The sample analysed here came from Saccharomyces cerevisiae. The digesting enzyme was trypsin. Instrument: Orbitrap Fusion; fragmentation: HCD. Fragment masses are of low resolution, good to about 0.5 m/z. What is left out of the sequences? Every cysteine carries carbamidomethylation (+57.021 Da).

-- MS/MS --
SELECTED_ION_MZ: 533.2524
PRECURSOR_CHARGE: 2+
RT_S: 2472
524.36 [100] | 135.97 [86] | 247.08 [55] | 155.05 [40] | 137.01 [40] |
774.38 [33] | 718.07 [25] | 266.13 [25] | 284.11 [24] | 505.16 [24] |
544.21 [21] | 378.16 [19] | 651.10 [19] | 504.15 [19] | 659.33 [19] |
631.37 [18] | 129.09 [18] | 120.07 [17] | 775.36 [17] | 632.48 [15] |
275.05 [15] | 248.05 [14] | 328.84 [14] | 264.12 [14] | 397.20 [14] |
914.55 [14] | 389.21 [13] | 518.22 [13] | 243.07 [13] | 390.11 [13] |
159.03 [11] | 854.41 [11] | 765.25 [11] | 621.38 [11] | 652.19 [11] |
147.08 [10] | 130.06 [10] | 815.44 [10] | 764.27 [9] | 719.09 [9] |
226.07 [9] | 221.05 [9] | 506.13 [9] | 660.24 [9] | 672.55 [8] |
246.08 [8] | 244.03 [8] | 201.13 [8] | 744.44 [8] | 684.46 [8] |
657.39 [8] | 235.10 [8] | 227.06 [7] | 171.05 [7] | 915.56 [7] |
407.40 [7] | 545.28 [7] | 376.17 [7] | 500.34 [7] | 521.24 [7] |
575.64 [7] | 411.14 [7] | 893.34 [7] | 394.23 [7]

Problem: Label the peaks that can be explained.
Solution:
* 155.05 = y1
* 284.11 = y2
* 397.20 = y3
* 544.21 = y4
* 659.33 = y5
* 774.38 = y6
* 266.13 = y2-18
* 275.05 = b2-17
* 504.15 = b4-18
* 505.16 = b4-17
* 651.10 = b5-18
* 764.27 = b6-18
* 765.25 = b6-17
* 893.34 = b7-18
* 264.12 = a2
* 524.36 = p-18^2+
* 120.07 = imm. F
* 135.97 = imm. Y
* 506.13 = b4-17 M+1
* 545.28 = y4 M+1
* 660.24 = y5 M+1
* 775.36 = y6 M+1

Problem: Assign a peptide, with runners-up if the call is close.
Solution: QYDDFLEK(+8)
Assignment confidence: high, 99%

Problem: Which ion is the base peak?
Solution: mz=524.36; ion=p-18^2+; description=the whole peptide after loss of water

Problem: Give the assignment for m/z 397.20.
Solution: At m/z 397.20: y3, corresponding to the last 3 residues (LEK), charge 1+.

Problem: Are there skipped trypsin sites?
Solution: It has none.